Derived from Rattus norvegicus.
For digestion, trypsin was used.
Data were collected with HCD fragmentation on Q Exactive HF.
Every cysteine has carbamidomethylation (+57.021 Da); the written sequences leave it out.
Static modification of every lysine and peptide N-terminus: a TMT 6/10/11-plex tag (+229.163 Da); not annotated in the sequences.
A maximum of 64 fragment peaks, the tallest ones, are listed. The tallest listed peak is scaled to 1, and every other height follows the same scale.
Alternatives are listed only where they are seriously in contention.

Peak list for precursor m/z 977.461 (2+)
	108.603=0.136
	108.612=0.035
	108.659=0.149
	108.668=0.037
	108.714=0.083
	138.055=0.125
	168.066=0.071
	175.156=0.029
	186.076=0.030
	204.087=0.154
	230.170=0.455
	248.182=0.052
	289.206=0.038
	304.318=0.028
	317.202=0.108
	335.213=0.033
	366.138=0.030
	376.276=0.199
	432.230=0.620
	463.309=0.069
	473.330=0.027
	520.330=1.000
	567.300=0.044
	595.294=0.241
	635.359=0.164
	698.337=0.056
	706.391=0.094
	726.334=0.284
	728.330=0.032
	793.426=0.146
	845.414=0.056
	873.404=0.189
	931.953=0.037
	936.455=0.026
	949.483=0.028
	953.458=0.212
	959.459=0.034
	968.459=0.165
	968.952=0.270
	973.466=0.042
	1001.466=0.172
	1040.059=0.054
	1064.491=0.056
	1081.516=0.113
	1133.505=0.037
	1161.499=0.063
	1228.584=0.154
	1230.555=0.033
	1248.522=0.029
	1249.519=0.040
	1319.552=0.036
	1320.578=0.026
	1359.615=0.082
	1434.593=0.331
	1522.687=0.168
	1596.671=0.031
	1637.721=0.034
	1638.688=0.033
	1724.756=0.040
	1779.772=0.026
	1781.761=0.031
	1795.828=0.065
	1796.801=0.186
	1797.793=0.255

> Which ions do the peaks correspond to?
520.330 y3 | 432.230 b2 | 230.170 intact tag | 1434.593 b10 | 726.334 b4 | 968.952 precursor-NH3 2+ | 595.294 b3 | 953.458 y7 | 376.276 y1 | 873.404 b5 | 1001.466 b6 | 1522.687 y11 | 968.459 precursor-H2O 2+ | 635.359 y4 | 1228.584 y9 | 793.426 y6 | 1081.516 y8 | 317.202 b1 | 706.391 y5 | 1359.615 y10 | 463.309 y2 | 1161.499 b7 | 1064.491 y8-NH3 | 698.337 a4 | 845.414 a5 | 567.300 a3 | 973.466 a6 | 1249.519 b8 iso1 | 289.206 a1 | 1133.505 a7 | 1319.552 b9 | 1637.721 y12 | 1248.522 b8

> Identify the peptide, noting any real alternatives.
1) SDYMFQCSADGSK (0.99)